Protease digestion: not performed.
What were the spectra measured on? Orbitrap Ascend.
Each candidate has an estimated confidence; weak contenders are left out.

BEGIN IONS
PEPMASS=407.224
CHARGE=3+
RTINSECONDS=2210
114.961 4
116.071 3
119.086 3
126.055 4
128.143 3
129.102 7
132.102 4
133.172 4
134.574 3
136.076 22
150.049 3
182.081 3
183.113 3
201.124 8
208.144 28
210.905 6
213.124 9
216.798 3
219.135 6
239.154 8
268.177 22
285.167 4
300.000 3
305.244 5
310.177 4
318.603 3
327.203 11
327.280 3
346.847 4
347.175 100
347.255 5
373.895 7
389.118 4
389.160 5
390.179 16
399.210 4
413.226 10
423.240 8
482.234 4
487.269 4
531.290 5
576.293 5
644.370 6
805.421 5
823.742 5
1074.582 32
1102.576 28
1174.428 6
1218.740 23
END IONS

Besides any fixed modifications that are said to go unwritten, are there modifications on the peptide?
No, nothing to report.

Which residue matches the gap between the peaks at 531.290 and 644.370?
The spacing comes out at 113.080. That corresponds to leucine or isoleucine (L/I), residue mass 113.084.

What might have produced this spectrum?
RQQYLRQEV
Assignment confidence: high, 99%

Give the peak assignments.
| m/z | ion |
|---|---|
| 134.574 | b2-NH3(2+) |
| 136.076 | imm Y |
| 285.167 | b2 |
| 413.226 | b3 |
| 423.240 | b6(2+) |
| 487.269 | b7(2+) |
| 531.290 | y4 |
| 576.293 | b4 |
| 644.370 | y5 |
| 1074.582 | a8 |
| 1102.576 | b8 |

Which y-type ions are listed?
y4 and y5.

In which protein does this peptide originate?
Synaptosomal-associated protein 29 (SNAP29, O95721), residues 41 to 49.